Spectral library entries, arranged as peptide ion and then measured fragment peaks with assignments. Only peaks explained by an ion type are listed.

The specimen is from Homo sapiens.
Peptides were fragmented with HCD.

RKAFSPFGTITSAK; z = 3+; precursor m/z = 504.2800
1) 120.0822/502 <Imm-F>
2) 129.1036/425 <y1-H2O>
3) 130.0874/119 <y1-NH3>
4) 147.1140/303 <y1>
5) 201.1256/131 <y2-NH3>
6) 218.1516/118 <y2>
7) 305.1849/167 <y3>
8) 330.1939/127 <y7-H2O²⁺>
9) 406.2332/323 <y4>
10) 452.2552/120 <y9-H2O²⁺>
11) 461.2621/198 <y9²⁺>
12) 519.3190/331 <y5>
13) 620.3700/189 <y6>
14) 659.3784/291 <y7-H2O>
15) 677.3887/999 <y7>
16) 806.4428/209 <y8-H2O>
17) 824.4600/264 <y8>
18) 921.5137/64 <y9>
Posterior probability: 90%

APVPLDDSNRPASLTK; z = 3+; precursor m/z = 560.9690
1) 141.1022/117 <a2>
2) 147.1127/52 <y1>
3) 169.0971/267 <b2>
4) 169.1334/90 <int(PV-CO)>
5) 183.1491/85 <int(PL-CO)>
6) 197.1285/61 <int(PV)>
7) 211.1439/35 <int(PL)>
8) 240.1705/23 <a3>
9) 248.1604/54 <y2>
10) 268.1648/63 <b3>
11) 326.1718/21 <int(PLD)>
12) 441.1965/30 <int(PLDD)>
13) 471.9159/130 <y13³⁺>
14) 544.7864/29 <y10²⁺>
15) 554.9656/24 <prec-H2O³⁺>
16) 602.2985/73 <y11²⁺>
17) 616.3690/35 <y6>
18) 658.8427/84 <y12²⁺>
19) 698.3635/54 <y13-H2O²⁺>
20) 698.8633/64 <y13-NH3²⁺>
21) 707.3702/999 <y13²⁺>
22) 756.9038/144 <y14²⁺>
23) 973.5436/29 <y9>
24) 1088.5643/25 <y10>
25) 1203.5980/67 <y11>
26) 1316.6730/28 <y12>
Posterior probability: 99%